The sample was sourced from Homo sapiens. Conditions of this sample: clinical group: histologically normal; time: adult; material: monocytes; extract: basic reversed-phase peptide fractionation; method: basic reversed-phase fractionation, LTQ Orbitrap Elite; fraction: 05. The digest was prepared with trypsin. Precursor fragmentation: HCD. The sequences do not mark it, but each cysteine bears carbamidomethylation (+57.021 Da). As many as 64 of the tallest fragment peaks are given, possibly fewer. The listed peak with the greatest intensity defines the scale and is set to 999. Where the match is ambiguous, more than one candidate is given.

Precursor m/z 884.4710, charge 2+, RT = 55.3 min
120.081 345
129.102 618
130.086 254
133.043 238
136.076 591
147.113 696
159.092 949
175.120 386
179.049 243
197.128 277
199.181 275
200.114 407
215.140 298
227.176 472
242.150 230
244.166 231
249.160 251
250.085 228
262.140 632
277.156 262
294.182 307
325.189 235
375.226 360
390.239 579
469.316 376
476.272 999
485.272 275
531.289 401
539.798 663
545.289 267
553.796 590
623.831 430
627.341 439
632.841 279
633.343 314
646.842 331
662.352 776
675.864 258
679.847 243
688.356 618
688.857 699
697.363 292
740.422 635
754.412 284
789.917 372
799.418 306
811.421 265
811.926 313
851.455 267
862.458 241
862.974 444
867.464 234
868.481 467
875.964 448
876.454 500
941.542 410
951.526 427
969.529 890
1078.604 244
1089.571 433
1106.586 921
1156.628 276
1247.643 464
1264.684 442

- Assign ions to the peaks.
  147.113 [y1], 262.140 [y2], 375.226 [y3], 476.272 [y4], 662.352 [y5], 799.418 [y6], 200.114 [b1], 627.341 [b4], 740.422 [b5], 868.481 [b6], 969.529 [b7], 485.272 [b7^2], 1106.586 [b8], 553.796 [b8^2], 646.842 [b9^2], 697.363 [b10^2], 811.421 [b12^2], 129.102 [y1-18], 130.086 [y1-17], 851.455 [b6-17], 951.526 [b7-18], 1089.571 [b8-17], 545.289 [b8-17^2], 688.356 [b10-18^2], 688.857 [b10-17^2], 875.964 [p-17^2], 197.128 [internal TL-18], 199.181 [internal LL-28], 215.140 [internal TL], 227.176 [internal LL], 242.150 [internal LQ], 159.092 [imm. W], 811.926 [b12^2+i]

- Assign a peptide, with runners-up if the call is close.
  (+43.01)-RQWLLQTHWTLDK (firm, 99%)